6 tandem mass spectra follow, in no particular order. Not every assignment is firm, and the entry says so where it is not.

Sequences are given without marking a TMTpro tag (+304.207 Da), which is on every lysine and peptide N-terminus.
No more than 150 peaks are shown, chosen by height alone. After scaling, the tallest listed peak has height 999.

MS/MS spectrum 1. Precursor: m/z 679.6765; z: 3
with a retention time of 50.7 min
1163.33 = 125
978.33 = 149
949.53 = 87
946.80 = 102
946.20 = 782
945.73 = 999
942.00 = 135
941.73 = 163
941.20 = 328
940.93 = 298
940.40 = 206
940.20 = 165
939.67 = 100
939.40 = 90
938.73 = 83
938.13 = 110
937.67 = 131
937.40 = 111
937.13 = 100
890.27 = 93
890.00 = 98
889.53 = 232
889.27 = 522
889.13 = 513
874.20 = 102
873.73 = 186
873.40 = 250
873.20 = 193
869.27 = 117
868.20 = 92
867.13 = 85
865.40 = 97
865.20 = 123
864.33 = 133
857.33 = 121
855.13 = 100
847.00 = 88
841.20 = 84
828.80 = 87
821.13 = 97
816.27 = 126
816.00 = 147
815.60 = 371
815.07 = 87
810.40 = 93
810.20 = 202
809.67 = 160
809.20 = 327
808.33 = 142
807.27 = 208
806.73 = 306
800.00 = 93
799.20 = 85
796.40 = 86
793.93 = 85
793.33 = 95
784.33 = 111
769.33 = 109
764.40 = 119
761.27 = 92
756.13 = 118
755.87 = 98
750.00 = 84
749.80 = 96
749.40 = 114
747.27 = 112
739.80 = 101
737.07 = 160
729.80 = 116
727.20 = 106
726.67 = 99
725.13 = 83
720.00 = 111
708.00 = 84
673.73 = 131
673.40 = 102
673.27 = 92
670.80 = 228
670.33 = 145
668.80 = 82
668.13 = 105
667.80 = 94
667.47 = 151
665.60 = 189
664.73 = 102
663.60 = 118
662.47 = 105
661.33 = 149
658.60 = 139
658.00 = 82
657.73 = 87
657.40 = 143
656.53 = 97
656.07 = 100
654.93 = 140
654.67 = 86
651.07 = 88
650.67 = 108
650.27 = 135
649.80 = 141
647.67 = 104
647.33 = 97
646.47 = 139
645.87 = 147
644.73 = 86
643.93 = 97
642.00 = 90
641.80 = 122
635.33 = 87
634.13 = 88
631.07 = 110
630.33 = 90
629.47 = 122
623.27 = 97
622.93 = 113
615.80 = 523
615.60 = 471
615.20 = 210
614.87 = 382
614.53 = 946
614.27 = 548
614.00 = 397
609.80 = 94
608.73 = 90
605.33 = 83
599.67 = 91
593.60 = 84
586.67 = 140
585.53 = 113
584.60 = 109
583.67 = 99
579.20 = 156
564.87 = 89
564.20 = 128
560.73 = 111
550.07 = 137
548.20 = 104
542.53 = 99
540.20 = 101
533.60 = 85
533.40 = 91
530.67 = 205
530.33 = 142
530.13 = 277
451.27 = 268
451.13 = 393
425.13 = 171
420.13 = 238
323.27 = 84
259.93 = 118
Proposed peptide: not identified

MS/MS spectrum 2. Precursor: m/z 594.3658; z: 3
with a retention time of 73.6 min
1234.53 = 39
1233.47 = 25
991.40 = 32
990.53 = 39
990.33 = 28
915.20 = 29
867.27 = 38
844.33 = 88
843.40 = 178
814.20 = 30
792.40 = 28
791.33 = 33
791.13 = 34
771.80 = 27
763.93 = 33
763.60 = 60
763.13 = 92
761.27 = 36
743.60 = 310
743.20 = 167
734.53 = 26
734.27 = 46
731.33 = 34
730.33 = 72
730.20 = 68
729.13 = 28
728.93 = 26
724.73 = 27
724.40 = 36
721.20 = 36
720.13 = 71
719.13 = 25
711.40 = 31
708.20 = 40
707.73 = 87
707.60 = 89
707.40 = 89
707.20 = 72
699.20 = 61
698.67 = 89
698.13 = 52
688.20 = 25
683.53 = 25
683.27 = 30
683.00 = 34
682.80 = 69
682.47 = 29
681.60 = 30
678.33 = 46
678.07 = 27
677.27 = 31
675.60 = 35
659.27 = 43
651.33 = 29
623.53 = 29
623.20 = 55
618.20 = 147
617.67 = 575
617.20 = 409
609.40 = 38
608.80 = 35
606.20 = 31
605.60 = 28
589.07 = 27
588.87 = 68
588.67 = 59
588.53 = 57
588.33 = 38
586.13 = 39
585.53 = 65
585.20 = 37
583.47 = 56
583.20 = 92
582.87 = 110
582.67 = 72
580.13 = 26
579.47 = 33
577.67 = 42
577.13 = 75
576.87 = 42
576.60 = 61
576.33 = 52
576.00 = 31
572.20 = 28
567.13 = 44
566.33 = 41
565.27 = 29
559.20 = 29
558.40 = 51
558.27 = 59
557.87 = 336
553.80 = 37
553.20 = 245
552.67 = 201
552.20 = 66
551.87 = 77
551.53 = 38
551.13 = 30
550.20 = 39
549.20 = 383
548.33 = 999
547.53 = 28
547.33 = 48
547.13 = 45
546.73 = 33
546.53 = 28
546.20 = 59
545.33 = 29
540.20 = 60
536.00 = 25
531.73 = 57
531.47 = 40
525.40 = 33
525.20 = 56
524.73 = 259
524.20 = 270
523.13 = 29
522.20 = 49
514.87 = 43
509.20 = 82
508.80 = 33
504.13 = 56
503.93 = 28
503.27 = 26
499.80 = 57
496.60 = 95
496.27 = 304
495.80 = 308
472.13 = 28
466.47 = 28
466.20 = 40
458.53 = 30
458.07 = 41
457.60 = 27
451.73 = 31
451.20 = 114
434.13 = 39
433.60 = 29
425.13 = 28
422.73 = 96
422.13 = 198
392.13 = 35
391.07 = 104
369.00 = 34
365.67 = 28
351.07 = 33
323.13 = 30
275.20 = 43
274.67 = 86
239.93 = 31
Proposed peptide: GLALALFGGEPK
P(correct): 80%
Assignments:
ion	m/z
y2++	274.67
b6++	422.13
y1	451.20
b7++	495.80
b8++	524.20
b3	546.20
y2	548.33
y2 13C	549.20
b9++ or y8-H2O++	552.67
b10++	617.67
y3	677.27
b5	730.33
b5 13C	731.33
y4	734.27
y5	791.33
b6	843.40
b6 13C	844.33
b7	990.53

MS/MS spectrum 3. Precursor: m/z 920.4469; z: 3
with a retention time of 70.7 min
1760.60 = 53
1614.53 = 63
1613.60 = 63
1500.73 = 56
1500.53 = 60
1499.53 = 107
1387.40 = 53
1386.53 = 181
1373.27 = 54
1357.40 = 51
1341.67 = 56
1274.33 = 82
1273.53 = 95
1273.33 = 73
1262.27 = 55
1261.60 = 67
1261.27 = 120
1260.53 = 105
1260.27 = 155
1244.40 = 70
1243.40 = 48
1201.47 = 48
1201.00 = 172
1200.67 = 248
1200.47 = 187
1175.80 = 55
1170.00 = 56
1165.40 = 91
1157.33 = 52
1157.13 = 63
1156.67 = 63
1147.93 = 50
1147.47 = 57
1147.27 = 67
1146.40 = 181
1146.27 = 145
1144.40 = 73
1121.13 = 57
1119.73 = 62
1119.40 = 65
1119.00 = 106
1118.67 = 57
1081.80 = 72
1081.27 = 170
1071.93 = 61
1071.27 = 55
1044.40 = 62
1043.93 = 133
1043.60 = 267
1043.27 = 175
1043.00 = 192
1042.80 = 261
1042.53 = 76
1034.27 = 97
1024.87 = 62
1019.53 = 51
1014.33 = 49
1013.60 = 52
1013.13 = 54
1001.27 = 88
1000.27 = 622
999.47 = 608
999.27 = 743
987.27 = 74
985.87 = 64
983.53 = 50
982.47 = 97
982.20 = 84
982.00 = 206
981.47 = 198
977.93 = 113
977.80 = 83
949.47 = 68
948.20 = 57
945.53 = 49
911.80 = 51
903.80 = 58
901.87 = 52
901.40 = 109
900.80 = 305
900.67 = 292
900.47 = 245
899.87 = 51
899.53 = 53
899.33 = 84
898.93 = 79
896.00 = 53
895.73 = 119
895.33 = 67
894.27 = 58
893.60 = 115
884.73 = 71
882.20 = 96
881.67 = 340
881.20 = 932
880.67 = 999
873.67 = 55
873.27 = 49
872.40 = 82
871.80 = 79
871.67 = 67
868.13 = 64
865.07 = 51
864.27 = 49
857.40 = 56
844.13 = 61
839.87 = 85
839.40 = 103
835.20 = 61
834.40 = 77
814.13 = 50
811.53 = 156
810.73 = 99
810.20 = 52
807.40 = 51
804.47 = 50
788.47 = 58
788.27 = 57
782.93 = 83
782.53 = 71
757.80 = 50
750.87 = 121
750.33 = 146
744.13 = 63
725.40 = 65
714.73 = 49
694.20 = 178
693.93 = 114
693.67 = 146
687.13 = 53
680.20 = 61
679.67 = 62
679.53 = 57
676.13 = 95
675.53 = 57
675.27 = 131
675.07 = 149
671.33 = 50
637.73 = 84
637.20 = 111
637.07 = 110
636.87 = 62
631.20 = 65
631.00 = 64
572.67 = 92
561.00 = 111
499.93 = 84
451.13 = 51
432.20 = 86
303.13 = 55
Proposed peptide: DQQSAFYEILNM[Oxidation]PNLNEEQR
P(correct): 99%
Formula: C112[13C]7H184N30[15N]2O41S
Assignments:
ion	m/z
y2	303.13
y3	432.20
y4	561.00
y5	675.07
b10++	750.33
y6	788.27
b5	834.40
b12++	880.67
b6 or y8-H2O	981.47
y8	999.27
y17++	1042.53
b15++	1043.27
b7	1144.40
y9	1146.40
y9 13C	1147.27
y10	1260.27
b8	1273.53
b9	1386.53
b9 13C	1387.40
b10	1499.53
b10 13C	1500.53
b11	1613.60
b11 13C	1614.53

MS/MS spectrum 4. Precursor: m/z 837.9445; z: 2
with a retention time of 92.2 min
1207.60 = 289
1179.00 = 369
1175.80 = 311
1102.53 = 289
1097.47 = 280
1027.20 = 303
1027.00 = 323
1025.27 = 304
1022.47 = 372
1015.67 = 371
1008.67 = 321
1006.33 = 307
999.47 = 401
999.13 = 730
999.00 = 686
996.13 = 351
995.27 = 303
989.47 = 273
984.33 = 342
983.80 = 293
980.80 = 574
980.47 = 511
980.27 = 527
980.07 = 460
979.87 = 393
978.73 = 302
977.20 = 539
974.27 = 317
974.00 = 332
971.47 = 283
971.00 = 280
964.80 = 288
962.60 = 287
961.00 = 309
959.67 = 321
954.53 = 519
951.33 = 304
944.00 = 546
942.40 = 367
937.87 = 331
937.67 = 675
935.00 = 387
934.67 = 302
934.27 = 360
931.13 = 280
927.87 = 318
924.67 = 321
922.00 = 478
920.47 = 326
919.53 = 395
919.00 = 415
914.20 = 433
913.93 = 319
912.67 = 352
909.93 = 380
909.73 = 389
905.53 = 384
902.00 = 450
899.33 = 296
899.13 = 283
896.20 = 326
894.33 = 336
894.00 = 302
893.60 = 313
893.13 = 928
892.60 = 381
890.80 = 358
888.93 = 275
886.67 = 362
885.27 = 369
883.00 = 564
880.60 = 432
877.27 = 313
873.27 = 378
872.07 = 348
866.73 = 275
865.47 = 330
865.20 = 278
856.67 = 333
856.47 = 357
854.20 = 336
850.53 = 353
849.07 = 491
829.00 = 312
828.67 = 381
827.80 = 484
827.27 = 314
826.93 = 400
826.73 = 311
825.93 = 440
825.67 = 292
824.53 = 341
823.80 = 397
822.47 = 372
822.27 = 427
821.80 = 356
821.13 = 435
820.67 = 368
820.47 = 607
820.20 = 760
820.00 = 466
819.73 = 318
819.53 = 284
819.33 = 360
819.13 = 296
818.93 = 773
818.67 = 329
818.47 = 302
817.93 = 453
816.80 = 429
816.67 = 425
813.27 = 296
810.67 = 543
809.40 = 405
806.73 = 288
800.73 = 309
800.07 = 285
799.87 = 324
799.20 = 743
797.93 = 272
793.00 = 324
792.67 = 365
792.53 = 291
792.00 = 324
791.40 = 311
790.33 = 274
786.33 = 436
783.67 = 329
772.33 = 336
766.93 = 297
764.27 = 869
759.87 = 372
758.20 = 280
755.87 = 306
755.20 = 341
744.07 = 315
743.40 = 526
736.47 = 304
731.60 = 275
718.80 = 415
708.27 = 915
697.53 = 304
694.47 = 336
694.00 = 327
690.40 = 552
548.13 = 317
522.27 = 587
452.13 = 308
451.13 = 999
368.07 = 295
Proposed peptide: no reliable match

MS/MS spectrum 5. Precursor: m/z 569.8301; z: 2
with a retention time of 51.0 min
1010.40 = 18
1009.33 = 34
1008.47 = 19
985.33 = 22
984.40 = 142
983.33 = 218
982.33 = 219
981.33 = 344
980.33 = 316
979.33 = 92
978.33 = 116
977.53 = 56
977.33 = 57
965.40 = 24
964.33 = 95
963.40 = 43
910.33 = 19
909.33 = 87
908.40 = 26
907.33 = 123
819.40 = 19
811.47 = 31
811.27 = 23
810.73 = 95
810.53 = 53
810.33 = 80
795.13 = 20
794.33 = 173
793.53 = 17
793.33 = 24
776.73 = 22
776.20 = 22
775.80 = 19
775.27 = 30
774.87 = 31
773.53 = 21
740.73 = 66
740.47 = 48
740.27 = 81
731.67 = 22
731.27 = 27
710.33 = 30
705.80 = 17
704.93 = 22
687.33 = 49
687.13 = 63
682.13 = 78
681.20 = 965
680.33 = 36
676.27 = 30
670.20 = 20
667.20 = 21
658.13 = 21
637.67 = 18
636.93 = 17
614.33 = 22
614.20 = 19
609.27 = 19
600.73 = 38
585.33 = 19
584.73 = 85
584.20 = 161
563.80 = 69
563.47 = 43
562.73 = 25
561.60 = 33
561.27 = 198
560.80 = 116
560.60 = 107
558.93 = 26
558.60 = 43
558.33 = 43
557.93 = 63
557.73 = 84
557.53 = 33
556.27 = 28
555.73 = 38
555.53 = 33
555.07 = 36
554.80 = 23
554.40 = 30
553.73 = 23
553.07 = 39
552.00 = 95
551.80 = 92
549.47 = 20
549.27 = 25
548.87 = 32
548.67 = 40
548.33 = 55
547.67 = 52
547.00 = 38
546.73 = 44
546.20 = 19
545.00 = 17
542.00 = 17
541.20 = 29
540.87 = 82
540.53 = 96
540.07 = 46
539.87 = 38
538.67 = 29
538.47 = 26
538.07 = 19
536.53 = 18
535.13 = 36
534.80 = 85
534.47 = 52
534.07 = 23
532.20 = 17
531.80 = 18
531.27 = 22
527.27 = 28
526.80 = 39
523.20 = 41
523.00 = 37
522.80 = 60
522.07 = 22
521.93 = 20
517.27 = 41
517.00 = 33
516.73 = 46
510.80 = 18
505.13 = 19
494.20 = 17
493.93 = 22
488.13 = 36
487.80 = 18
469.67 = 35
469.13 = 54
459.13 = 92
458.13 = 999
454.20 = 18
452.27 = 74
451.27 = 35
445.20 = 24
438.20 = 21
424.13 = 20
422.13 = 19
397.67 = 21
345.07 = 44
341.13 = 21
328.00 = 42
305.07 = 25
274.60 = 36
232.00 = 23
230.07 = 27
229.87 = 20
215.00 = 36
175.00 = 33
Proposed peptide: FNDILGR
P(correct): 35%
Assignments:
ion	m/z
y1	175.00
y2-NH3	215.00
y2	232.00
y3	345.07
a1	424.13
y4	458.13
y4 13C	459.13
precursor-H2O++	560.80
y6-NH3	670.20
b3	681.20
b3 13C	682.13
b4	794.33
b5	907.33
b5 13C	908.40
b6	964.33
b6 13C	965.40

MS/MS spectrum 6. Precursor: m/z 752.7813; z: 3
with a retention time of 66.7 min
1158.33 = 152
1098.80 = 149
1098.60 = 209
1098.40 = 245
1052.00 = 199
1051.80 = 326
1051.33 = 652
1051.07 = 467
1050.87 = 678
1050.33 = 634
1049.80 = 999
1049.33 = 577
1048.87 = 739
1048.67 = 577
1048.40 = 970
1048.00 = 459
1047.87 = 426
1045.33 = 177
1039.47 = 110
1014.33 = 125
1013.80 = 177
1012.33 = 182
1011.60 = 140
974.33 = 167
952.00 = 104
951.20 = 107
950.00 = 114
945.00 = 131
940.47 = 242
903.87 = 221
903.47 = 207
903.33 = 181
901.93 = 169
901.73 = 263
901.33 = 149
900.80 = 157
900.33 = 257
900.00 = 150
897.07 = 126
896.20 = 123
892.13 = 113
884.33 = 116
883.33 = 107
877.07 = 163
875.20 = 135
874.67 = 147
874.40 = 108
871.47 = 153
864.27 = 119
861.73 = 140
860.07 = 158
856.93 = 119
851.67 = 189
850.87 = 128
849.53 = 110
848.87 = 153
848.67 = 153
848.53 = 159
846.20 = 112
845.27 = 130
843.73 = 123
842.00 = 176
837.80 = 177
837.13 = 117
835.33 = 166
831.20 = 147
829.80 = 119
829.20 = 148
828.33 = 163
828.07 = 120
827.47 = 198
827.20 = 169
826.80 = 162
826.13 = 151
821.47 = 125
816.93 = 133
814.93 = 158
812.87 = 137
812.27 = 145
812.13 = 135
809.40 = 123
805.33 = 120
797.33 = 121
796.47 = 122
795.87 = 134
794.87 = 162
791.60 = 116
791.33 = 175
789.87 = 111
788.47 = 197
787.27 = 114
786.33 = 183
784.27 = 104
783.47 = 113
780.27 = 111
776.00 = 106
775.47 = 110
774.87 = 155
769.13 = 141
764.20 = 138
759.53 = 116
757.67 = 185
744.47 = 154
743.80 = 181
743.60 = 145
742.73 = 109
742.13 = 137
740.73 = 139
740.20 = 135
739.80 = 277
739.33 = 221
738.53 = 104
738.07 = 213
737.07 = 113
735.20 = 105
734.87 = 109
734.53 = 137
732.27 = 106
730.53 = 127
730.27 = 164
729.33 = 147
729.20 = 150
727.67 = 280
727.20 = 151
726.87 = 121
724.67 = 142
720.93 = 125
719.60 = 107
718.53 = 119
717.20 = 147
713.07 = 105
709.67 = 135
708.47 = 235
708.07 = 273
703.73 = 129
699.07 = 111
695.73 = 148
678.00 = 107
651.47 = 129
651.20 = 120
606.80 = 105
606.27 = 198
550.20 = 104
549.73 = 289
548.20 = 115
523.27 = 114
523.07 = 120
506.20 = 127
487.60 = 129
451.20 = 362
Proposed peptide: GFGFGGFAISAGKK
P(correct): 55%
Assignments:
ion	m/z
y1	451.20
y3	940.47
b7	974.33
y4	1011.60
b8	1045.33
y5	1098.60

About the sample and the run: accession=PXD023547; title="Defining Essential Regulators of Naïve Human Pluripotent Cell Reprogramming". Sample from Homo sapiens. The study identifies regulators of human primed-to-naïve pluripotent stem cell reprogramming using a genome-wide CRISPR screen. The mass spectrometry part uses qPLEX-RIME to compare chromatin-bound interactors of the PRC1.3 subunit PCGF3 in primed cells, primed cells after 48 hours in 5i/L/A reprogramming medium, naïve cells and primed cells lacking PCGF3/5, multiplexed with TMT 16-plex. Sample details: material: pluripotent stem cell chromatin; extract: anti-PCGF3+5 chromatin immunoprecipitation (RIME). Enzyme used for proteolysis: trypsin. Fragmentation by CID; spectra measured on Orbitrap Fusion Lumos. Fragment m/z values are accurate only to about 0.5.